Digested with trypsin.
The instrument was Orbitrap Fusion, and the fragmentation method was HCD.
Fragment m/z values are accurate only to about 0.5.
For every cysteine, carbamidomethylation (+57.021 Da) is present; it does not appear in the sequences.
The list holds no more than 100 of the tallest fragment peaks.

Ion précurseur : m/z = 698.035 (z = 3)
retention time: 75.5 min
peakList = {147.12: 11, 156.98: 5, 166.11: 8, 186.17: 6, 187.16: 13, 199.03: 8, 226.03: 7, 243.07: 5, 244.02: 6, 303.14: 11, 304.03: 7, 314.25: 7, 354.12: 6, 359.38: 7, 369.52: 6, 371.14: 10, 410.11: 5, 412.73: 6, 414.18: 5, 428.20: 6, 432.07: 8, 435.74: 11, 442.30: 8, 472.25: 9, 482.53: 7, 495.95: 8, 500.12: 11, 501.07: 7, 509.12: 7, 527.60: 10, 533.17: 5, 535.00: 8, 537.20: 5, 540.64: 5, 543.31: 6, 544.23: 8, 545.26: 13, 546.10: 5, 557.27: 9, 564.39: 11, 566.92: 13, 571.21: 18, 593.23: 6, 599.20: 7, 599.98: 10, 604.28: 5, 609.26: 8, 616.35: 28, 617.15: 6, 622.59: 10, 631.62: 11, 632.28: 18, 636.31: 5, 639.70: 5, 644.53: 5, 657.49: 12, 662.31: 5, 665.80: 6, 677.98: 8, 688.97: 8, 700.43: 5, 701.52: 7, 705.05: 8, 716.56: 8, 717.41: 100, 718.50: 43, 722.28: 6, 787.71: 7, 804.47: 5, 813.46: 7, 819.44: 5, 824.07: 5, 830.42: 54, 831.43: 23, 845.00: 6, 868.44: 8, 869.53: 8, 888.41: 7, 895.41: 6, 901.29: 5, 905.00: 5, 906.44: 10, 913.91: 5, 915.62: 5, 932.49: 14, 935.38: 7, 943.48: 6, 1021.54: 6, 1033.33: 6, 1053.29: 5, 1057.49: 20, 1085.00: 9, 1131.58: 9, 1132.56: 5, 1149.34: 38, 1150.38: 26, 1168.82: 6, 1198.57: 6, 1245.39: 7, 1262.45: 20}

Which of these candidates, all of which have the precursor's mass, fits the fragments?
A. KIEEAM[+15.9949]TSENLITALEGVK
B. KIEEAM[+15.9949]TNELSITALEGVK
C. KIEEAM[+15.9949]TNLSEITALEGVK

The answer is KIEEAM[+15.9949]TSENLITALEGVK, option A.

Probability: 99%
Peak assignments:
- y1, 147.12
- y3, 303.14
- b3-NH3, 354.12
- b3, 371.14
- y4-H2O, 414.18
- y4, 432.07
- y9++ or a4, 472.25
- b4, 500.12
- y5, 545.26
- y5 isotope, 546.10
- b5, 571.21
- y6, 616.35
- b11++, 632.28
- y7, 717.41
- y7 isotope, 718.50
- y8-NH3, 813.46
- b7, 819.44
- y8, 830.42
- y8 isotope, 831.43
- b8-H2O, 888.41
- b16++, 895.41
- b8, 906.44
- y9, 943.48
- y10, 1057.49
- b10, 1149.34
- b10 isotope, 1150.38
- b11, 1262.45